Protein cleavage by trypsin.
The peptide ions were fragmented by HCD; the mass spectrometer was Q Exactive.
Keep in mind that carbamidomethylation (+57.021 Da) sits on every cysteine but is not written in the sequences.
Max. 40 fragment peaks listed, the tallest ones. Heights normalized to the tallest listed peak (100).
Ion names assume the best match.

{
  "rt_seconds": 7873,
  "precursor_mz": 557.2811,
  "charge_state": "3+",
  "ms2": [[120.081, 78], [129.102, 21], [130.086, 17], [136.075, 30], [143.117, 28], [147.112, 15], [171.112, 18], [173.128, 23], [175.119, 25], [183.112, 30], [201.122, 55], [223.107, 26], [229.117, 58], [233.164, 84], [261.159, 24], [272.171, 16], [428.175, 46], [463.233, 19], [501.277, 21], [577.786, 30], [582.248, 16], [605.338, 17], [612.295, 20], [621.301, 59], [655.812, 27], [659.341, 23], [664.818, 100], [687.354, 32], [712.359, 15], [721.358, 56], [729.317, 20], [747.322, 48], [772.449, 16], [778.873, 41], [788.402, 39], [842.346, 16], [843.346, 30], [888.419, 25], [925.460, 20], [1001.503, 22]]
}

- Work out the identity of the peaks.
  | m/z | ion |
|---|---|
| 175.119 | y(1) |
| 201.122 | a(2) |
| 229.117 | b(2) |
| 272.171 | y(2) |
| 463.233 | y(8)++ |
| 501.277 | y(5) |
| 577.786 | y(11)++ |
| 612.295 | y(12)-H2O++ |
| 621.301 | y(12)++ |
| 655.812 | y(13)-H2O++ |
| 664.818 | y(13)++ |
| 687.354 | y(6) |
| 712.359 | y(14)-H2O++ |
| 721.358 | y(14)++ |
| 778.873 | y(15)++ |
| 788.402 | y(7) |
| 925.460 | y(8) |

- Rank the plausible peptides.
  LDLSSGATHTWSAAPR (0.99)

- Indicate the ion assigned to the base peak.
  Assignment for m/z 664.818: y(13)++, i.e. the last 13 residues (SSGATHTWSAAPR), charge 2+.

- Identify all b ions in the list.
  b2.